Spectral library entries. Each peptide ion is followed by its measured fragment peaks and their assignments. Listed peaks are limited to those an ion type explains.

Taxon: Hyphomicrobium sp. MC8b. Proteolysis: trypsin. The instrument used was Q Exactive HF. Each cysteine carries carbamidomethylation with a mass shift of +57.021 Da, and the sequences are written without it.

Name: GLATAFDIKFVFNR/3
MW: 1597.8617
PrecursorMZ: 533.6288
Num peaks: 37
112.088 5 immonium R-17
120.081 71 immonium F
143.118 100 a2
145.097 15 int(AT-28)
155.082 16 int(AT-18)
158.093 7 y1-17
171.113 33 b2
173.092 16 int(AT)
175.119 22 y1
191.118 7 int(AF-28)
201.122 8 int(DI-28)
219.113 5 int(AF)
226.119 15 int(ATA-18)
229.119 2 int(DI)
242.151 4 b3
242.186 2 int(IK)
244.130 2 int(ATA)
263.104 9 int(FD)
272.136 5 y2-17
289.161 3 y2
334.140 14 int(AFD)
405.735 4 y6^2+
419.207 2 y3-17
435.188 5 int(TAFD)
436.233 11 y3
504.283 4 int(FDIK)
535.301 15 y4
593.333 3 y9^2+
628.841 4 y10^2+
665.344 2 y5-17
682.368 51 y5
793.443 4 y6-17
810.463 37 y6
923.546 18 y7
1038.575 18 y8
1185.645 8 y9
1256.675 4 y10
Confidence: confident, 99%